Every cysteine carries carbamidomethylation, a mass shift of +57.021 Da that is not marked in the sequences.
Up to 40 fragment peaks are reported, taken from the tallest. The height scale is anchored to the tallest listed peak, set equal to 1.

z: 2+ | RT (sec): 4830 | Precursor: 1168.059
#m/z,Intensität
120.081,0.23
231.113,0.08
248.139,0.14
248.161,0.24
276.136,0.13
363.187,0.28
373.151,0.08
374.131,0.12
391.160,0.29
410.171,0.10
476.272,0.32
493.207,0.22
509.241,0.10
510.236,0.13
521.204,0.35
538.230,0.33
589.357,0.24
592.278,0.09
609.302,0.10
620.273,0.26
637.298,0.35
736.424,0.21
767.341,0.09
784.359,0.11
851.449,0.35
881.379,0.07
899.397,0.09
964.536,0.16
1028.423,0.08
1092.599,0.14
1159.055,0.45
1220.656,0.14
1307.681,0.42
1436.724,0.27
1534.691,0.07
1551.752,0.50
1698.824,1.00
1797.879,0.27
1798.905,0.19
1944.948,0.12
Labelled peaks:
imm. F 120.081
a2 248.139
y2 248.161
b2 276.136
y3 363.187
b3-18 373.151
b3-17 374.131
b3 391.160
int FDF 410.171
y4 476.272
int FDFV 509.241
a4 510.236
b4-17 521.204
b4 538.230
y5 589.357
a5 609.302
b5-17 620.273
b5 637.298
y6 736.424
b6-17 767.341
b6 784.359
y7 851.449
b7-18 881.379
b7 899.397
y8 964.536
b8 1028.423
y9 1092.599
p-18^2 1159.055
y10 1220.656
y11 1307.681
y12 1436.724
y13 1551.752
y14 1698.824
y15 1797.879
y16 1944.948
Possible peptides:
* QFDFVFDESQQIDFLLDTK (99%)
Mods: none | Bond coverage: 16 of 18 | Protein: Pre-mRNA-splicing factor ATP-dependent RNA helicase-like protein cdc28 (cdc28, Q10752) | Protein's organism: Schizosaccharomyces pombe

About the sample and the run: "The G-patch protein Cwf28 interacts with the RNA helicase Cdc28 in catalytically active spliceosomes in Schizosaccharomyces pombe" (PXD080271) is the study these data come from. Derived from Schizosaccharomyces pombe. Tandem affinity purification of Cwf28-TAP complexes; DTT reduction, iodoacetamide alkylation, overnight trypsin digestion, C18 microtip cleanup; nanoLC C18 60-min gradient on Orbitrap Elite, DDA Top15 HCD; technical duplicates; MaxQuant iBAQ. The peptides result from digestion with trypsin. Acquisition: HCD on LTQ Orbitrap Elite.